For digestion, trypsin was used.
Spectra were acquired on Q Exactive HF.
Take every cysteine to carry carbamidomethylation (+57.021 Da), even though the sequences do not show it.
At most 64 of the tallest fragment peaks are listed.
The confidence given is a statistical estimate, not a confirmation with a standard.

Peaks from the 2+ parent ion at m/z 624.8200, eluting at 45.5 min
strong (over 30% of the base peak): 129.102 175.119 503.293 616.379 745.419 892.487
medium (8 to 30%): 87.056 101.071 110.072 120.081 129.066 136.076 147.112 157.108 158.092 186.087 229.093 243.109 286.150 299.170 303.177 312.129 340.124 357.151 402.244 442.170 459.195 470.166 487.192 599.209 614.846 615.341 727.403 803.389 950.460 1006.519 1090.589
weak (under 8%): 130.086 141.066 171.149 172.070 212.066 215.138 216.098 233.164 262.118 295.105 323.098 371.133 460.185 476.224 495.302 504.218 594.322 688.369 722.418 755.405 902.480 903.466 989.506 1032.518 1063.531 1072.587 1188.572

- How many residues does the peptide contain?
  Peptide length = 11 residues.

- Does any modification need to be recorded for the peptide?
  Negative.

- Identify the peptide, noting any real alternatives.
  AGNNFELTVQR - firm, 99%

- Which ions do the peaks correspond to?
  y1	175.12
y2	303.18
y3	402.24
y4	503.29
y5	616.38
y6	745.42
y7	892.49
b2	129.07
b3	243.11
b4	357.15
b5	504.22
y1-H2O	157.11
y1-NH3	158.09
y2-NH3	286.15
y6-H2O	727.40
y8-NH3	989.51
b4-NH3	340.12
b5-NH3	487.19
a2	101.07
a5	476.22
int GN	172.07
int LT	215.14
int NN	229.09
int NF	262.12
immonium N	87.06
immonium F	120.08

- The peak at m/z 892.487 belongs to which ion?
  The signal at m/z 892.487 is annotated y7: the last 7 residues (FELTVQR), charge 1+.

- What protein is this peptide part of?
  PDZ and LIM domain protein Zasp (A0A7M7Q3I9), residues 76 to 86; the same sequence is also encoded elsewhere (other genes: 8).

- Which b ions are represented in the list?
  b2, b3, b4 and b5.

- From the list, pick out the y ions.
  y1, y2, y3, y4, y5, y6 and y7.